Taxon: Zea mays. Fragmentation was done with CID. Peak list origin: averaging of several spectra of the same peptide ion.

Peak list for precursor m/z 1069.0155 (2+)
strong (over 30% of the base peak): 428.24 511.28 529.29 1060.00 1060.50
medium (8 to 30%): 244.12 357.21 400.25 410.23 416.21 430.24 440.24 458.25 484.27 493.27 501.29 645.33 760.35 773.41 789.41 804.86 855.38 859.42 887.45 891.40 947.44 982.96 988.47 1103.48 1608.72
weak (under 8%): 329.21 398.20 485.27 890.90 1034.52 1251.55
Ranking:
#1 TAALATPFNFDEVDSQWPK: firm, 99%
Mods: none
Elemental formula: C98H141N23O31
Monoisotopic mass: 2136.0164 Da
Bonds covered: 13 of 18
Residues whose order the peaks leave open: T1-A2, P7-F8, S15-Q16, W17-K19
Peak assignments: b6 = 529.29, b6-H2O = 511.28, precursor-NH3++ = 1060.50, b5 = 428.24, precursor-H2O++ = 1060.00, y13++ = 804.86, y14++ = 855.38, b4 = 357.21, a6 = 501.29, y13 = 1608.72, y6 = 760.35, b5-H2O = 410.23, y3 = 430.24, b3 = 244.12, y5 = 645.33, y17++ = 982.96, y15++ isotope = 891.40, y9 = 1103.48, y16++ = 947.44, y8 = 988.47, a5 = 400.25, y7 = 859.42, b8 = 773.41, b9 = 887.45, b10 = 1034.52, y15++ = 890.90, a4 = 329.21